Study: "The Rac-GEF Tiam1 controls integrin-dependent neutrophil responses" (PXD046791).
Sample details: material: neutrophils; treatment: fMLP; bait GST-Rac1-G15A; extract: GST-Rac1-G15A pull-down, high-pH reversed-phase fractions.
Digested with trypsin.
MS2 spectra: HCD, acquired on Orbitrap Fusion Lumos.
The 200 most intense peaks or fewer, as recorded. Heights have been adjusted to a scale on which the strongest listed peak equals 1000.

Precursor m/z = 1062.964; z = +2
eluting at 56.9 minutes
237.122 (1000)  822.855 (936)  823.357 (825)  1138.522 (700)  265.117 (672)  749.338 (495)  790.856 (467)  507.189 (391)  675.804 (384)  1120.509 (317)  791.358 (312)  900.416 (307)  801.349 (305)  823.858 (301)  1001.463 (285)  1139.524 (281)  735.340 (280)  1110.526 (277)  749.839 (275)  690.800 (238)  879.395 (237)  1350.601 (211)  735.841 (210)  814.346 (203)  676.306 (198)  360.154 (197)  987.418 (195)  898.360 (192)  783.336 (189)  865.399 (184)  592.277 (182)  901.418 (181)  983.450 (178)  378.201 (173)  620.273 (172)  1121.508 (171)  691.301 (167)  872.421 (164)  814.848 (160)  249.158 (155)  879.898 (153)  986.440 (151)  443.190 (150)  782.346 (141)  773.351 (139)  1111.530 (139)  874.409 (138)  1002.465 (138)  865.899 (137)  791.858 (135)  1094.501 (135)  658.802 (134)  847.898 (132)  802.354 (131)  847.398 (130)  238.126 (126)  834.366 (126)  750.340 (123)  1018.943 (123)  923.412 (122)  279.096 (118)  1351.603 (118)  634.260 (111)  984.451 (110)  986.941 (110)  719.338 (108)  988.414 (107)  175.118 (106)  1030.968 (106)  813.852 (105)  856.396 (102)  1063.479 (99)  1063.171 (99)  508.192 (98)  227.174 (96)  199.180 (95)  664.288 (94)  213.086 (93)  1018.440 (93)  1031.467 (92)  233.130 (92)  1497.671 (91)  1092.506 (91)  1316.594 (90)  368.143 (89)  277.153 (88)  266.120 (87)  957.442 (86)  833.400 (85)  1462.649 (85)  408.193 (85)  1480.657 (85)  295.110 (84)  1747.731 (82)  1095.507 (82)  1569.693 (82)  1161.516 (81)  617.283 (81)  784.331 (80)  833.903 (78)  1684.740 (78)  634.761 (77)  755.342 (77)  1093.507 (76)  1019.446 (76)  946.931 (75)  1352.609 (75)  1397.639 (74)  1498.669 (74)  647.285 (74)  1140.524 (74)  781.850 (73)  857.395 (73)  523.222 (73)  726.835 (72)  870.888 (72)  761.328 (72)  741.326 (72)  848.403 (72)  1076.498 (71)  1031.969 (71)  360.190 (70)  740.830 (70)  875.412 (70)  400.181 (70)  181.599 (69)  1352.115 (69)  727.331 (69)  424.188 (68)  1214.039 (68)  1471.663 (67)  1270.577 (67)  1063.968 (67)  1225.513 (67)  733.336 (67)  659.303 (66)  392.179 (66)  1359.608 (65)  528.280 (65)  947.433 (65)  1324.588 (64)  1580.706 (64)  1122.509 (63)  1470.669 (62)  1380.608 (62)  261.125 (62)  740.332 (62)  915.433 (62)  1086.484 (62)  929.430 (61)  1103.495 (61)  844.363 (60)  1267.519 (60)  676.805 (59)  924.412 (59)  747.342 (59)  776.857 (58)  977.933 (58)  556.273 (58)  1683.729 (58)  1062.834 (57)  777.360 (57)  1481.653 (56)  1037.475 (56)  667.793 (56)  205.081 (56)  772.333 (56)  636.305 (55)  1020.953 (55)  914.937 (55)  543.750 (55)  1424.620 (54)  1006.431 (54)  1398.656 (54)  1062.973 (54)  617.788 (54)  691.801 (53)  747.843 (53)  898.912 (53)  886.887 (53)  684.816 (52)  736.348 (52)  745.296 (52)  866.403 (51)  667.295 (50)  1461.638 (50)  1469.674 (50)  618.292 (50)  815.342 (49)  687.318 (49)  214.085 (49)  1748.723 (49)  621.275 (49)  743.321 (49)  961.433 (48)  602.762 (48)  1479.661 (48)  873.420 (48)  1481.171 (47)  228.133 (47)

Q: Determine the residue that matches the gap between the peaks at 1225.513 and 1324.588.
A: For a gap of 99.075, the match is valine (V), with residue mass 99.068.

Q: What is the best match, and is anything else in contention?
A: TYLNGDHVTHPDFM[Oxidation]LYDA 99%

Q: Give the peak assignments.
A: a2 (237.122); b14++ (822.855); b14++ isotope (823.357); b10 (1138.522); b2 (265.117); b13++ (749.338); internal PDFM[Oxidation] (507.189); b12++ (675.804); b10-H2O (1120.509); b8 (900.416); b7 (801.349); b14++ 2nd isotope (823.858); b9 (1001.463); b10 isotope (1139.524); a10 (1110.526); b13++ isotope (749.839); b15++ (879.395); b12 (1350.601); b14-NH3++ (814.346); b12++ isotope (676.306); internal PDF (360.154); b7-H2O (783.336); b8 isotope (901.418); b9-H2O (983.450); b3 (378.201); internal PDFM[Oxidation]L (620.273); b10-H2O isotope (1121.508); a8 (872.421); b14-NH3++ isotope (814.848); internal YL-CO (249.158); b15++ isotope (879.898); a7 (773.351); a10 isotope (1111.530); b9 isotope (1002.465); b7 isotope (802.354); a2 isotope (238.126); b13++ 2nd isotope (750.340); b17++ isotope (1018.943); y8-CH4SO (923.412); internal YD (279.096); b12 isotope (1351.603); b9-H2O isotope (984.451); precursor-CH4SO++ (1030.968); b14-H2O++ (813.852); internal PDFM[Oxidation] isotope (508.192); b6 (664.288); internal PD (213.086); b17++ (1018.440); precursor-CH4SO++ isotope (1031.467); internal M[Oxidation]L-CO (233.130); b13 (1497.671); y3 (368.143); internal YL (277.153); b2 isotope (266.120); y12 isotope (1462.649); internal FM[Oxidation]L (408.193); b13-H2O isotope (1480.657); internal FM[Oxidation] (295.110); y15 (1747.731); y14-CH4SO (1569.693); y10-CH4SO (1161.516); y15-CH4SO isotope (1684.740); b17++ 2nd isotope (1019.446); b12 2nd isotope (1352.609); y12-CH4SO (1397.639); b13 isotope (1498.669); b10 2nd isotope (1140.524); internal DFM[Oxidation]L (523.222); b15-NH3++ (870.888); b13-NH3++ isotope (741.326); precursor-CH4SO++ 2nd isotope (1031.969); b3-H2O (360.190); b13-NH3++ (740.830); internal LNGD (400.181); internal M[Oxidation]LY (424.188); a13 2nd isotope (1471.663); y10 (1225.513); internal LYD (392.179); y11 (1324.588); b14-CH4SO (1580.706); b10-H2O 2nd isotope (1122.509); a13 isotope (1470.669); internal M[Oxidation]L (261.125); b13-H2O++ (740.332); b12++ 2nd isotope (676.805); y8-CH4SO isotope (924.412); y15-CH4SO (1683.729); b13-H2O 2nd isotope (1481.653); b12-NH3++ isotope (667.793); y2 (205.081); b12-NH3++ (667.295); y12 (1461.638); a13 (1469.674); b14-NH3++ 2nd isotope (815.342); y15 isotope (1748.723); internal PDFM[Oxidation]L isotope (621.275); b13-H2O (1479.661); a8 isotope (873.420); internal LN (228.133)

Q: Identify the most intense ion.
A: mz=237.122; ion=a2; description=the first 2 residues (TY), charge 1+, minus CO

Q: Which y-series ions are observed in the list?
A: y2, y3, y10, y11, y12 and y15.

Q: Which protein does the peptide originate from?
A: Glutathione S-transferase class-mu 26 kDa isozyme (P08515, Schistosoma japonicum), residues 141 to 158.